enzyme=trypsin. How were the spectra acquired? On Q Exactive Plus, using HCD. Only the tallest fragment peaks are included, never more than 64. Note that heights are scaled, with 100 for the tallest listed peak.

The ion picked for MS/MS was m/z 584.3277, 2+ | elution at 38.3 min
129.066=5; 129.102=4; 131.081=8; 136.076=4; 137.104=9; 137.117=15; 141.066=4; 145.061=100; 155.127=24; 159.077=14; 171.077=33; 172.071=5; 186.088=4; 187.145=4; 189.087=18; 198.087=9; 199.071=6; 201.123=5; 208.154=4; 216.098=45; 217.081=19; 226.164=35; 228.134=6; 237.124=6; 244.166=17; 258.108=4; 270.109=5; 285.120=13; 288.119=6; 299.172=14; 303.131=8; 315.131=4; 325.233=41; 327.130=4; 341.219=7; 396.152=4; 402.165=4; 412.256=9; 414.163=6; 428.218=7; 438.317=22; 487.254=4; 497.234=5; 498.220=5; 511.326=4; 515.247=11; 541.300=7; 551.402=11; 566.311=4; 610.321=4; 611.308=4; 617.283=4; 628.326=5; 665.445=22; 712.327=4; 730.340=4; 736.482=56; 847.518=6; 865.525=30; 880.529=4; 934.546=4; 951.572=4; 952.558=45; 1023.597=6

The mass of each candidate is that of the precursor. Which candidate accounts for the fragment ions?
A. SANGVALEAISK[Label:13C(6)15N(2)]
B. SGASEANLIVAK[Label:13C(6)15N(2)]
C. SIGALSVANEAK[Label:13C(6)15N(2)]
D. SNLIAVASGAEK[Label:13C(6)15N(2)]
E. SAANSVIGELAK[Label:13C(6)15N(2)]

Option: B; peptide: SGASEANLIVAK[Label:13C(6)15N(2)].

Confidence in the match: near certain, 99%
Fragment matches:
155.127	y_1
226.164	y_2
325.233	y_3
438.317	y_4
551.402	y_5
665.445	y_6
736.482	y_7
865.525	y_8
952.558	y_9
1023.597	y_10
145.061	b_2
216.098	b_3
303.131	b_4
730.340	b_8
137.117	y_1-H2O
208.154	y_2-H2O
847.518	y_8-H2O
934.546	y_9-H2O
198.087	b_3-H2O
285.120	b_4-H2O
414.163	b_5-H2O
712.327	b_8-H2O
129.066	int GA
131.081	int AS-CO
141.066	int AS-H2O
159.077	int AS
186.088	int AN
189.087	int SE-CO
199.071	int SE-H2O
217.081	int SE
228.134	int NL
270.109	int ASE-H2O
288.119	int ASE
299.172	int ANL
315.131	int EAN
341.219	int NLI
402.165	int SEAN
412.256	int ANLI
428.218	int EANL